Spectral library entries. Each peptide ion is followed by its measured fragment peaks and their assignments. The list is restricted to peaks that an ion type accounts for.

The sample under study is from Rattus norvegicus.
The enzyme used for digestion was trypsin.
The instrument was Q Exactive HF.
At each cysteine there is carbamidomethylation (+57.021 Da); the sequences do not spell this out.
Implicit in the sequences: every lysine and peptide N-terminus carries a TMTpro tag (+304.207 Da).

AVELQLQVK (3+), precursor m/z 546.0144
Mz 242.150 | rel_int 15 | annotation internal LQ
Mz 305.214 | rel_int 5 | annotation cleaved tag
Mz 376.252 | rel_int 12 | annotation b_1
Mz 451.320 | rel_int 52 | annotation y_1
Mz 475.320 | rel_int 21 | annotation b_2
Mz 550.388 | rel_int 40 | annotation y_2
Mz 576.368 | rel_int 4 | annotation a_3
Mz 604.363 | rel_int 100 | annotation b_3
Mz 660.436 | rel_int 8 | annotation y_3-H2O
Mz 661.420 | rel_int 13 | annotation y_3-NH3
Mz 678.447 | rel_int 15 | annotation y_3
Mz 689.454 | rel_int 4 | annotation a_4
Mz 717.447 | rel_int 43 | annotation b_4
Mz 791.531 | rel_int 9 | annotation y_4
Mz 817.511 | rel_int 5 | annotation a_5
Mz 845.505 | rel_int 39 | annotation b_5
Mz 958.589 | rel_int 6 | annotation b_6
Match confidence: near certain, 99%